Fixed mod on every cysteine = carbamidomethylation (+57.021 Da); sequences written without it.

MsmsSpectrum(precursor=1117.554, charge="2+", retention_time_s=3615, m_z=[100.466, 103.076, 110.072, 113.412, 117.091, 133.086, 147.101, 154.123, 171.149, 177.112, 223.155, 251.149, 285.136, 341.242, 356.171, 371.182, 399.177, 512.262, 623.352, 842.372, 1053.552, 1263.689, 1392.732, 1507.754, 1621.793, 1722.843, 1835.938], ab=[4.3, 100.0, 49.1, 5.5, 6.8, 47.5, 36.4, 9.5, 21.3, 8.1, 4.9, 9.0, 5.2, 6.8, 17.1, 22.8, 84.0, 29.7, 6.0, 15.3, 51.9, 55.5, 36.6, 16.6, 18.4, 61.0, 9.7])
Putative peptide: (+43.01)-AFHITNDEPIPFWTFLSR
How sure: 0.40
Precursor neutral mass: 2233.093 Da
Peak labels:
399.177,b3
1722.843,y14
1263.689,y10
1053.552,y8
110.072,immonium H
1392.732,y11
512.262,b4
371.182,a3
1621.793,y13
1507.754,y12
842.372,b7
1835.938,y15
251.149,int. HI
623.352,y5
285.136,int. FH
223.155,int. HI-CO

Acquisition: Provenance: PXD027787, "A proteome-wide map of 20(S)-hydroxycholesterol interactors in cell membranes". The sample originates from Mus musculus. The sample: strain: NIH3T3; material: cell lysate; extract: biotinylated 20(S)-hydroxycholesterol probe pulldown. The peptides result from digestion with trypsin. The experiment used HCD for fragmentation.